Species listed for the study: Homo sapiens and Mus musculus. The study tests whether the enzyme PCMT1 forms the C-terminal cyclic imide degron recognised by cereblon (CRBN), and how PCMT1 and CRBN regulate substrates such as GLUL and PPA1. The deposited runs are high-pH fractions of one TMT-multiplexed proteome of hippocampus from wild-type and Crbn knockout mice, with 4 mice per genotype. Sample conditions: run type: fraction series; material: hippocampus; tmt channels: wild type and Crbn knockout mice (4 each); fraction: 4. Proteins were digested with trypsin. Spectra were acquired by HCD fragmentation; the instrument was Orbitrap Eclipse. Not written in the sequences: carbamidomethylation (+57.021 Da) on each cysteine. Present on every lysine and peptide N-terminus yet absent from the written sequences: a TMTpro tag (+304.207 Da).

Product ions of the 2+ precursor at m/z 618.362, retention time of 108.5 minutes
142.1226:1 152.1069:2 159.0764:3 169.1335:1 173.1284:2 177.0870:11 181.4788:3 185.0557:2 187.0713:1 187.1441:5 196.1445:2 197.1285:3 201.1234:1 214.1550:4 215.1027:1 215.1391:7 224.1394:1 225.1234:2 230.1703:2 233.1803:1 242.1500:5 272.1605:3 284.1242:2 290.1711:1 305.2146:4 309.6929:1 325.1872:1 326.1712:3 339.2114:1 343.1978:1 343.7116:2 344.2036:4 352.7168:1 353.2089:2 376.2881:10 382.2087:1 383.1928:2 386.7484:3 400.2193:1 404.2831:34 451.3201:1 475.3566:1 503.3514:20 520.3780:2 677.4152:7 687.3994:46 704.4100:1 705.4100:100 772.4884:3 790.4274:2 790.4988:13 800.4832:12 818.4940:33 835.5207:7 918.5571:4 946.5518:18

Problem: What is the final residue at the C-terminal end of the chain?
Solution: G, glycine.

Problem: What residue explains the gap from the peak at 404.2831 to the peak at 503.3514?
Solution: The gap comes to 99.0683. The residue that fits is valine (V), residue mass 99.0684.

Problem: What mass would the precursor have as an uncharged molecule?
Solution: Using (m/z − 1.00728) × 2, the mass is 1234.709 Da.

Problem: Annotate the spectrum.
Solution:
177.0870  y2 +TG
290.1711  y3 +L
404.2831  b1 +V
503.3514  b2 +V
705.4100  b4 +DS
818.4940  b5 +L
946.5518  b6 +Q
159.0764  y2-18
272.1605  y3-18
400.2193  y4-18
687.3994  b4-18
800.4832  b5-18
376.2881  a1
475.3566  a2
677.4152  a4
790.4988  a5
918.5571  a6
173.1284  SL-28 internal
187.1441  LT-28 internal
197.1285  LT-18 internal
201.1234  SL internal
214.1550  LQ-28 internal
215.1027  VD internal
215.1391  LT internal
242.1500  LQ internal
325.1872  QLT-18 internal
343.1978  QLT internal
305.2146  intact tag

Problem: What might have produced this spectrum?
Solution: VVDSLQLTG, probability 99%

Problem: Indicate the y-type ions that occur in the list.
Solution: y2 and y3.

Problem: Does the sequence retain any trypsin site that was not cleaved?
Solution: Missed cleavages: none.

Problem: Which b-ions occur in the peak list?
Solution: b1, b2, b4, b5 and b6.

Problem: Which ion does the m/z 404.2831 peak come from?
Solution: m/z 404.2831 represents b1, namely the first residue (V), charge 1+.